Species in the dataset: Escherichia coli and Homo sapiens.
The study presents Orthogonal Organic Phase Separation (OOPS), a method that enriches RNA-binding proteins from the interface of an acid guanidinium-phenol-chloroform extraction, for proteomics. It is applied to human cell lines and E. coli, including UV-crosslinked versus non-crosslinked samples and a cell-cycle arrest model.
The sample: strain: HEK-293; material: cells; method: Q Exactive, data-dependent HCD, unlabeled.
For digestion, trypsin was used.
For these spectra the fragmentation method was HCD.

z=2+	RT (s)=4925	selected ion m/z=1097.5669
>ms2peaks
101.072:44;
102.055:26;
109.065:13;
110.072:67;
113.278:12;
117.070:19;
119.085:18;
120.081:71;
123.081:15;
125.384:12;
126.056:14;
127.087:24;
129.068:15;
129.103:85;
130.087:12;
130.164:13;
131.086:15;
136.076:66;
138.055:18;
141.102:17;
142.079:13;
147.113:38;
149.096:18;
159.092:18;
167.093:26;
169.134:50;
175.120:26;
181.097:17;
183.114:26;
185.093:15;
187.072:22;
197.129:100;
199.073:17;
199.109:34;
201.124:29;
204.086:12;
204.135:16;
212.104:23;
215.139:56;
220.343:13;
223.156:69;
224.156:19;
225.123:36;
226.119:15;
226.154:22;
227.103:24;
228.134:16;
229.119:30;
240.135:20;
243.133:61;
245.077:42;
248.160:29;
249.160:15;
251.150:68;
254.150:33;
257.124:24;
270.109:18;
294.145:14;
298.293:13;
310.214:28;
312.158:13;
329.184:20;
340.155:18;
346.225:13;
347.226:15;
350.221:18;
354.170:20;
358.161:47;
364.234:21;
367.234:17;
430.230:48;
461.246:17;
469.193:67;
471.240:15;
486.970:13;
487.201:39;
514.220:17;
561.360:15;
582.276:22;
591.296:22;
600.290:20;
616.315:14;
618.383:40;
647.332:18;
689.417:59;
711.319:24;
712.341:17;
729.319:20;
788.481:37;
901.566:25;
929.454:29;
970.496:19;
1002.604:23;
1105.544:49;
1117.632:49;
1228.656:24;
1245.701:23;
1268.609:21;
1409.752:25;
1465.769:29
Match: ELEDLEGYQN(+0.98)TIVAGSLITK - 98%
Mods: deamidation on N10 | Molecular formula: C96H156N22O36 | Theoretical neutral mass: 2193.1053 Da | Cleavages seen: 14 of 19 | Source protein: Pre-mRNA-processing factor 40 homolog A (PRPF40A, O75400) | Protein positions: 214-233
Assignments: {"y1": 147.113, "y2": 248.160, "y5": 561.360, "y6": 618.383, "y7": 689.417, "y8": 788.481, "y9": 901.566, "y10": 1002.604, "y11": 1117.632, "y12": 1245.701, "y14": 1465.769, "b2": 243.133, "b4": 487.201, "b5": 600.290, "b6": 729.319, "y1-H2O": 129.103, "y1-NH3": 130.087, "y12-NH3": 1228.656, "b2-H2O": 225.123, "b3-H2O": 354.170, "b4-H2O": 469.193, "b5-H2O": 582.276, "b6-H2O": 711.319, "a1": 102.055, "a2": 215.139, "internal-VAG": 228.134, "internal-LED": 358.161, "internal-LEDL": 471.240, "imm(Q)": 101.072, "imm(Y)": 136.076}